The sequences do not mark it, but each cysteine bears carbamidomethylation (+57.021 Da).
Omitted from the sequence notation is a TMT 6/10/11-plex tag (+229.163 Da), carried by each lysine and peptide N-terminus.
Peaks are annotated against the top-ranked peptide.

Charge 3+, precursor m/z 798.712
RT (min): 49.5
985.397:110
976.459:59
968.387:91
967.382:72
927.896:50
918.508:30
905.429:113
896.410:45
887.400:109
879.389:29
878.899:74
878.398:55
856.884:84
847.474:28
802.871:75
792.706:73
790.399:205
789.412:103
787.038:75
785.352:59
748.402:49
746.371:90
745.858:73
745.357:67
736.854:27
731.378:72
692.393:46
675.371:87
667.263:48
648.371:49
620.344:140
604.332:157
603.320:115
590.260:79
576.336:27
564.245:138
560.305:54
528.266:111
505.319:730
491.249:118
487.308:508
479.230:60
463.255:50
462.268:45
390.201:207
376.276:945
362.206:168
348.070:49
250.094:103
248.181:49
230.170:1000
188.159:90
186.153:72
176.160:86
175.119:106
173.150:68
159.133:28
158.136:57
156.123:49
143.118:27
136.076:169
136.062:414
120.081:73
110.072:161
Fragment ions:
376.276	y1 +K
505.319	y2 +E
620.344	y3 +D
748.402	y4 +Q
847.474	y5 +V
918.508	y6 +A
745.357	y11++
802.871	y12++ +D
390.201	b1 +C
491.249	b2 +T
604.332	b3 +L
675.371	b4 +A
790.399	b5 +D
905.429	b6 +D
976.459	b7 +A
487.308	y2-H2O
603.320	y3-NH3
731.378	y4-NH3
362.206	a1
463.255	a2
576.336	a3
792.706	prec-H2O+++
136.076	imm. Y
230.170	intact tag
745.858	y11++ isotope
Candidates, best first:
1. CTLADDAAYEVAVQDEK with a calcium ion in place of two protons (+37.947 Da); the site is not settled, probability 0.90
Organism: Mus musculus

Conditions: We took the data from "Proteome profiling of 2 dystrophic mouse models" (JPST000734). Taxonomy: Mus musculus. Sample details: strain: C57BL/6 background; material: tibialis anterior muscle; health: mixed: healthy and Duchenne muscular dystrophy models; multiplexed genotypes: wild type, mdx, mdx52 (3 mice each); fraction: IEF fraction 06. The digestion used trypsin. Fragmentation: HCD; instrument: Q Exactive.